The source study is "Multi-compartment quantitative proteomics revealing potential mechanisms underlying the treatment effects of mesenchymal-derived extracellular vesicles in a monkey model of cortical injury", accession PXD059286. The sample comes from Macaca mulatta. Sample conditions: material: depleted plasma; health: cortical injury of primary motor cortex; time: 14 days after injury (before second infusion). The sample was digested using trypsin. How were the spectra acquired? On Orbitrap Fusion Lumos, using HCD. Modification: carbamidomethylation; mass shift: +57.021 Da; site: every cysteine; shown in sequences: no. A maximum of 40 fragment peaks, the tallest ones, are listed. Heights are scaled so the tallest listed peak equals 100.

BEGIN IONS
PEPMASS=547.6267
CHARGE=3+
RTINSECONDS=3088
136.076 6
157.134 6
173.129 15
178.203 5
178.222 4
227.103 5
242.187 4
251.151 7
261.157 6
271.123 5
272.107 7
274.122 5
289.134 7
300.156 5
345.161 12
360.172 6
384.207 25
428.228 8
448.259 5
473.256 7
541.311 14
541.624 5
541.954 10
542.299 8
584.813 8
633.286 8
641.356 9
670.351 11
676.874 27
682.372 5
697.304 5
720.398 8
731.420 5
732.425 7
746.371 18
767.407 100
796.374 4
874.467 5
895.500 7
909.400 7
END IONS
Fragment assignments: 428.23 -> y4 | 541.31 -> y5 +L | 670.35 -> y6 +E | 767.41 -> y7 +P | 384.21 -> y7(2+) | 895.50 -> y8 +K | 448.26 -> y8(2+) | 584.81 -> y10(2+) +CL | 641.36 -> y11(2+) +L | 676.87 -> y12(2+) +A | 289.13 -> b2 +CK | 360.17 -> b3 +A | 473.26 -> b4 +L | 633.29 -> b5 +C | 746.37 -> b6 +L | 874.47 -> b7 +K | 271.12 -> b2-H2O | 272.11 -> b2-NH3 | 541.62 -> precursor-H2O(3+) | 541.95 -> precursor-NH3(3+) | 227.10 -> internal PE | 242.19 -> internal LK | 274.12 -> internal LC | 345.16 -> internal ALC
Peptide call: CKALCLKPELVN[Ammonia-loss]GR
How sure: 35%
Alternatives: CKALCLKPEIVN[Ammonia-loss]GR (confidence 35%); something else (confidence 30%)
The I/L forms fit the peaks equally well.